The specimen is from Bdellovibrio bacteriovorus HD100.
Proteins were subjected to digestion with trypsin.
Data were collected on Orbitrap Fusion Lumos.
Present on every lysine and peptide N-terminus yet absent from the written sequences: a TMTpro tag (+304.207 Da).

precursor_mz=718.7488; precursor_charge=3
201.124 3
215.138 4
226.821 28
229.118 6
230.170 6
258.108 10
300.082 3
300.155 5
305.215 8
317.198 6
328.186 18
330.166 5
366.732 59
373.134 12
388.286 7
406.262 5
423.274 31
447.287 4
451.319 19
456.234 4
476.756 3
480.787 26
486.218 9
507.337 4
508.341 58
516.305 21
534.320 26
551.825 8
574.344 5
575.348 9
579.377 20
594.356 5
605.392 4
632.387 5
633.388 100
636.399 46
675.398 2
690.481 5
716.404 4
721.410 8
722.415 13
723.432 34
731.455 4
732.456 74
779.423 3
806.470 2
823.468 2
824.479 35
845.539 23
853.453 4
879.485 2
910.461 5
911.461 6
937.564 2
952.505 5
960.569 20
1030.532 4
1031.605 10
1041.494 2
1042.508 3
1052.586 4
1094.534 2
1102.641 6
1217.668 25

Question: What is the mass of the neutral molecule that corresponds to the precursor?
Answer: 2153.225 Da = 3 × (m/z − 1.00728).

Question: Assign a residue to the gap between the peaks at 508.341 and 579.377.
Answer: The spacing of 71.036 matches alanine (A), whose residue mass is 71.037.

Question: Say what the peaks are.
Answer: 451.319 -> y1, 508.341 -> y2, 579.377 -> y3, 636.399 -> y4, 723.432 -> y5, 824.479 -> y6, 937.564 -> y7, 1052.586 -> y8, 406.262 -> b1, 534.320 -> b3, 633.388 -> b4, 732.456 -> b5, 845.539 -> b6, 960.569 -> b7, 1031.605 -> b8, 1102.641 -> b9, 1217.668 -> b10, 806.470 -> y6-H2O, 516.305 -> b3-H2O, 605.392 -> a4, 201.124 -> int LD-CO, 215.138 -> int IT, 229.118 -> int LD, 258.108 -> int DAA, 300.155 -> int LDA, 328.186 -> int VLD, 330.166 -> int DIT, 373.134 -> int DAAD, 305.215 -> cleaved tag

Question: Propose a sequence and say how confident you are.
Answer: TGAVVLDAADITSGAGK
Confidence in the match: 99%
Other possibilities: none

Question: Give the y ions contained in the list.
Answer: y1, y2, y3, y4, y5, y6, y7 and y8.

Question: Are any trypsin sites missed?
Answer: None present.